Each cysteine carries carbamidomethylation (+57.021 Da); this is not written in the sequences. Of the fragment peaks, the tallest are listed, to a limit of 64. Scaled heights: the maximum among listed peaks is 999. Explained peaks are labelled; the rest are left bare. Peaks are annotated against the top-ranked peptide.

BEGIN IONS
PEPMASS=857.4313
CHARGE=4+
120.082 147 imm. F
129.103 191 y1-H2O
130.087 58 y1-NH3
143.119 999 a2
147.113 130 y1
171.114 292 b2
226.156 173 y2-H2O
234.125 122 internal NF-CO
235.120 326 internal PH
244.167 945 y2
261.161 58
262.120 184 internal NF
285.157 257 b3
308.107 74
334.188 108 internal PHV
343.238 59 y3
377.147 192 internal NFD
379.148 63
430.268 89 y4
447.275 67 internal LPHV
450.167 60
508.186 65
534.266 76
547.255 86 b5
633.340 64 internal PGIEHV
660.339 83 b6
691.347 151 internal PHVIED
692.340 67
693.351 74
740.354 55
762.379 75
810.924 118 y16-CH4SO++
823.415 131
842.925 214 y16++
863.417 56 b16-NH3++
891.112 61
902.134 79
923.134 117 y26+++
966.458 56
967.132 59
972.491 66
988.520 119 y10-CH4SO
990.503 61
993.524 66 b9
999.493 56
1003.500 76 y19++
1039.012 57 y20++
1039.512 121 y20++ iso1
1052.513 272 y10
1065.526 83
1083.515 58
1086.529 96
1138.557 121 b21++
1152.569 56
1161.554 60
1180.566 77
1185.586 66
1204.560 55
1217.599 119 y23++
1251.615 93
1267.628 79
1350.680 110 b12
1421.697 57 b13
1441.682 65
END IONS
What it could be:
* GINFDLPHVIEDAPSHPGIEHVGGDM(ox)FVSVPK | high, 90%
Modified residues: oxidation on M26
Elemental formula: C154H232N40O47S
Monoisotopic mass: 3425.6714 Da
Precursor mass error: +7.2 ppm
Intensity explained: 76%
Cleavages seen: 14 of 31
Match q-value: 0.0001
Observed mass: 3425.696 Da
Order not shown by the fragments: G1-I2, F4-D5, P7-V9, I10-D12, P14-H16, P17-H21, G23-V28

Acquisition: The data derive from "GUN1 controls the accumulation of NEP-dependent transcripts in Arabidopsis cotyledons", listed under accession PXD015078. This sample is of Arabidopsis thaliana origin. Recorded for this sample: strain: Col-0; genotype: wild type; material: seedlings (cotyledons); treatment: none (no lincomycin); time: 6 days after sowing; extract: soluble protein fraction. Digested with trypsin. Measured on Q Exactive.